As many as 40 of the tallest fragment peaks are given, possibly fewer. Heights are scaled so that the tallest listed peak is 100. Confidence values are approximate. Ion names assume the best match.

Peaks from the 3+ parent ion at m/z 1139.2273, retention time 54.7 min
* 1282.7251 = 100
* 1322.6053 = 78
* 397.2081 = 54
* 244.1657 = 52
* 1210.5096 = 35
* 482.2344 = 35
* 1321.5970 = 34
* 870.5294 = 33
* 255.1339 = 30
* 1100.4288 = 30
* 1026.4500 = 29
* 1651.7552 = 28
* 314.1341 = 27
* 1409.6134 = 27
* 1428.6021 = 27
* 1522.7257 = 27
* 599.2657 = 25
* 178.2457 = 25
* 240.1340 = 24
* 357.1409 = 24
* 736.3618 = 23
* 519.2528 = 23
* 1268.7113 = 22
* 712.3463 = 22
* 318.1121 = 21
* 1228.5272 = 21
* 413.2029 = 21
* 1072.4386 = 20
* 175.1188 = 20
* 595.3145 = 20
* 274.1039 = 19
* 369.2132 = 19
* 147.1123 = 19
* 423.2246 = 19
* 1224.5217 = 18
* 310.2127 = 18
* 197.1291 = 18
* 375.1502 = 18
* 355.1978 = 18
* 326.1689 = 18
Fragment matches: 1282.7251 is y12; 244.1657 is y2; 870.5294 is y8; 1100.4288 is b10; 1651.7552 is b15; 314.1341 is int. PDT; 1522.7257 is b14; 357.1409 is b4-H2O; 413.2029 is int. PDTV; 1072.4386 is a10; 274.1039 is b3; 369.2132 is y3-H2O; 147.1123 is y1; 310.2127 is int. PIV; 375.1502 is b4
Sequence: TGDTLC[Carbamidomethyl]DEAHPIVLESM[Oxidation]TFPDTVISIAVE[Methyl]PK
Estimated confidence: 0.35
Observed mass: 3414.660 Da

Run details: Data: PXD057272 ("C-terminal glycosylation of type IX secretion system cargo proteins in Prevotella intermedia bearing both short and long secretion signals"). Organism(s): Prevotella intermedia ATCC 25611 = DSM 20706. Sample conditions: strain: ATCC 25611; medium: brain-heart infusion and tryptic soy broth with hemin, vitamin K and cysteine; time: 24 h growth. Digested with trypsin. Measured on Orbitrap Fusion Lumos.